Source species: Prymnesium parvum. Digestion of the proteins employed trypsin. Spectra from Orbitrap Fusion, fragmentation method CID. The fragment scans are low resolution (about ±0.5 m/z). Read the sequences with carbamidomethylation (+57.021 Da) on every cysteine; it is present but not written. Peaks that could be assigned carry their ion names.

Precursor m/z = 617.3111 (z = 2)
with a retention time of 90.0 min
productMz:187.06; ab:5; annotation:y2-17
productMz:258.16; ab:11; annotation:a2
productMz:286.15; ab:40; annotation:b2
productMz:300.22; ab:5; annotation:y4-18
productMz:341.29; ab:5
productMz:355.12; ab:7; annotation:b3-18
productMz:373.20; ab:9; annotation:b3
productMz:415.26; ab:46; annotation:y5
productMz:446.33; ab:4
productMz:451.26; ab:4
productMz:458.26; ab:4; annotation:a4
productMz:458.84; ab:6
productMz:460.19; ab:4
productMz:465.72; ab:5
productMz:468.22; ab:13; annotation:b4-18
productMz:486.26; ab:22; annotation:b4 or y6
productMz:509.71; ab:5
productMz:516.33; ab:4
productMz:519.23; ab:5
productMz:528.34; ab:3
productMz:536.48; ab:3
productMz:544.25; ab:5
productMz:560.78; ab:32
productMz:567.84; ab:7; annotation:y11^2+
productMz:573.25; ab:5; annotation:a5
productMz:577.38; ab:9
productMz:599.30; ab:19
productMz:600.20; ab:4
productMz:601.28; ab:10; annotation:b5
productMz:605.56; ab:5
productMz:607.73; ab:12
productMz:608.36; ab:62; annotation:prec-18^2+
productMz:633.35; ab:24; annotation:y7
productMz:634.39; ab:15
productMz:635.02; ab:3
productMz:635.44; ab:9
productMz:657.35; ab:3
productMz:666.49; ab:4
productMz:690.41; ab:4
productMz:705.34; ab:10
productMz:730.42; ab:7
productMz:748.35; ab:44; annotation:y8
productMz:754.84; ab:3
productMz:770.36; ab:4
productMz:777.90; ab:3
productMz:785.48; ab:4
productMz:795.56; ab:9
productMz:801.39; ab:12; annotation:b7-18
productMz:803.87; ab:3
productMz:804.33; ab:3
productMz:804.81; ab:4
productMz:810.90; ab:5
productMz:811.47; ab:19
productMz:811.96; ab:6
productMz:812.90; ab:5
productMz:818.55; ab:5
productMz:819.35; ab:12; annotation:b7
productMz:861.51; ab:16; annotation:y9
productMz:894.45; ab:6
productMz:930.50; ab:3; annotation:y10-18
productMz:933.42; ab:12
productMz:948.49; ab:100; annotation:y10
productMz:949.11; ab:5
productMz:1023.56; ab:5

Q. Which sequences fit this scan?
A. VWSIDFAPGGGK
ID confidence: very strong

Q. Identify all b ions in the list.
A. b2, b3, b5 and b7.

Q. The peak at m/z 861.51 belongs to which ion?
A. The ion y9 gives the peak at m/z 861.51; it corresponds to the last 9 residues (IDFAPGGGK), charge 1+.

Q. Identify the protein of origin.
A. RNA helicase (AB1Y20_012713, A0AB34IM75), residues 47 to 58.

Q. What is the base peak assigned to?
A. The peak at m/z 948.49 is assigned to y10, which represents the last 10 residues (SIDFAPGGGK), charge 1+.